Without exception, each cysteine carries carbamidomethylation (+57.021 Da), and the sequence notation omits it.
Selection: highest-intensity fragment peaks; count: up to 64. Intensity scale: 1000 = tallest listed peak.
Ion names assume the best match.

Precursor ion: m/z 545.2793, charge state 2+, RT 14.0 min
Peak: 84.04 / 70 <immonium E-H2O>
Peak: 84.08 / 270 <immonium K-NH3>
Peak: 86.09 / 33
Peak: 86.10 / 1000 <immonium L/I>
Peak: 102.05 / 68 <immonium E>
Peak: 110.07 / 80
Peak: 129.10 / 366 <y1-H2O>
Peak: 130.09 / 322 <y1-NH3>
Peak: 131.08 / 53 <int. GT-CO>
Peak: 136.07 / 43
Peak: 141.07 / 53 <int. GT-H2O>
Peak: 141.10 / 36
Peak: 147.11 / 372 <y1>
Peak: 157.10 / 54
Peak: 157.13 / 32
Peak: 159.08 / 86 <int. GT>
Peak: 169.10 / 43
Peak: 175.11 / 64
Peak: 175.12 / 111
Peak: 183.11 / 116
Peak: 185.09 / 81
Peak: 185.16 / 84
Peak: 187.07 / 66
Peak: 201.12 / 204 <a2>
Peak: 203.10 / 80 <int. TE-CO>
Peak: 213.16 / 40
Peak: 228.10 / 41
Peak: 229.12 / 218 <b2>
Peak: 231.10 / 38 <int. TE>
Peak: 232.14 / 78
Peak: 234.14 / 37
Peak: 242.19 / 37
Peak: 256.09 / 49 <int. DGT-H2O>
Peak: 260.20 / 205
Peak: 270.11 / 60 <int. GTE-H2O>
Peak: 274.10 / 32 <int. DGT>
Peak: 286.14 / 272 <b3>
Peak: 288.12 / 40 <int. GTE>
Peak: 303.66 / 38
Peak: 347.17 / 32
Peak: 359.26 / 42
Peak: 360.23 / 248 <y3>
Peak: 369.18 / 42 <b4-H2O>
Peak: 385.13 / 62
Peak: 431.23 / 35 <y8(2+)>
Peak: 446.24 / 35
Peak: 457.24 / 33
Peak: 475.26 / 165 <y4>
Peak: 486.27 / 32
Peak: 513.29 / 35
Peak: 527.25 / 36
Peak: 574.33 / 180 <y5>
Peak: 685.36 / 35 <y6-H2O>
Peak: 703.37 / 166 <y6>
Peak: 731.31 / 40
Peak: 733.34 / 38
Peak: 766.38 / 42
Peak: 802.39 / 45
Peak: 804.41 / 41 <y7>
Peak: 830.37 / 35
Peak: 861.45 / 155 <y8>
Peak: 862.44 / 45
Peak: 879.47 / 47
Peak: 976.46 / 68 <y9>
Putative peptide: LDGTEVN[Deamidated]GRK
Match probability: 0.98
Molecular formula: C44H76N14O18
Precursor mass error: -2.0 ppm
Intensity explained: 71%
Backbone bonds with an ion: 8 of 9
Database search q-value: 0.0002
Protein match: Serine/arginine-rich splicing factor 4 (SRSF4, Q08170)
Residues the ladder does not order: G8-R9

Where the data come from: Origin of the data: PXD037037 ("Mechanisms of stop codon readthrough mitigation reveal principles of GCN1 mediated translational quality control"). The study's record names Caenorhabditis elegans and Homo sapiens. Digested with trypsin. Instrument: Q Exactive HF (fragmentation by HCD).